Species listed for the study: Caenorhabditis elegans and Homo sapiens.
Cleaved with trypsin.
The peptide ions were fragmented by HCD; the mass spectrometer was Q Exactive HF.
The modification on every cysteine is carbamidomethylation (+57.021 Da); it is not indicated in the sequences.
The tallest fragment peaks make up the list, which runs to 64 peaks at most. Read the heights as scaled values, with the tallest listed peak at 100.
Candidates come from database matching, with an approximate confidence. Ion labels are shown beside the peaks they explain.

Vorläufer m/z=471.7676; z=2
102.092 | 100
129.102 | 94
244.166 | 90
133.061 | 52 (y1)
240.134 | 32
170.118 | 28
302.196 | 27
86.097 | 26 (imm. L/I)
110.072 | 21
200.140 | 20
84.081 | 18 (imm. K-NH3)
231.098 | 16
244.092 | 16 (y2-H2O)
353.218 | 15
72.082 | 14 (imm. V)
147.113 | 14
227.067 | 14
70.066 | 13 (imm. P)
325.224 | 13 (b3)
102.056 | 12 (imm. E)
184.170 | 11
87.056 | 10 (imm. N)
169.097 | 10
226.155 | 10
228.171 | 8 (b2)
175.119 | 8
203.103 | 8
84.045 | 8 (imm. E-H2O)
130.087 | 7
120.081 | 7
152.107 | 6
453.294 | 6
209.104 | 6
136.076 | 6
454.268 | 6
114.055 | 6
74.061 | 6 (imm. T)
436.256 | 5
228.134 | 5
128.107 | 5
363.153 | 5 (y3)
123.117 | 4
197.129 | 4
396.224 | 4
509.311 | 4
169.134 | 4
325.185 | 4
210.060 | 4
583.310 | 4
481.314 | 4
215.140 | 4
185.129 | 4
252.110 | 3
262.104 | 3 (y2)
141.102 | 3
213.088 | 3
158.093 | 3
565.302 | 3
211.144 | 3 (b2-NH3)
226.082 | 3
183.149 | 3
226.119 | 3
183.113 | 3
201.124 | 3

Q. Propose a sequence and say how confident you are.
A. VKPAAITEN
Certainty: 0.95

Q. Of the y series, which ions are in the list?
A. y1, y2 and y3.

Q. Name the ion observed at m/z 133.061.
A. Ion y1 is the peak at m/z 133.061: the last residue (N), charge 1+.

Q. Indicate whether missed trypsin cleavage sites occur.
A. None present.